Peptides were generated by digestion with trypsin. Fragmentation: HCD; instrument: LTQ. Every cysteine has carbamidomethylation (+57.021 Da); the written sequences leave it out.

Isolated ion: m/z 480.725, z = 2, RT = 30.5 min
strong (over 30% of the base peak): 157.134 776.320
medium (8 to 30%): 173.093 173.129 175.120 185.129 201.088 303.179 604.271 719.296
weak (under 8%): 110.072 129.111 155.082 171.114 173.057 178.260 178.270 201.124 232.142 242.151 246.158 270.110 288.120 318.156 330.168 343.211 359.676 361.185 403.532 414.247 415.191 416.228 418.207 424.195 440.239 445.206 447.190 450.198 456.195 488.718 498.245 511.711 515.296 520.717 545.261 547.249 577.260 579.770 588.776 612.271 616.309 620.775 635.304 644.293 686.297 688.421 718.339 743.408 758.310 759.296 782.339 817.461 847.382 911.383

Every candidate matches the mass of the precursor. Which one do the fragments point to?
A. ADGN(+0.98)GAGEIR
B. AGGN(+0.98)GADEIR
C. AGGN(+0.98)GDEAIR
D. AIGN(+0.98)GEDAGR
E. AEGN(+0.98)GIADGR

Pick D, AIGN(+0.98)GEDAGR. Number of matched b and y ions: 2 for A, 2 for B, 2 for C, 11 for D and 5 for E.

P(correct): 99%
Identified fragments: [(157.13, "a2"), (171.11, "int. IG"), (173.06, "int. GN(+0.98)"), (175.12, "y1"), (185.13, "b2"), (232.14, "y2"), (242.15, "b3"), (303.18, "y3"), (418.21, "y4"), (445.21, "y9^2"), (547.25, "y5"), (604.27, "y6"), (719.30, "y7"), (758.31, "y8-H2O"), (759.30, "y8-NH3"), (776.32, "y8")]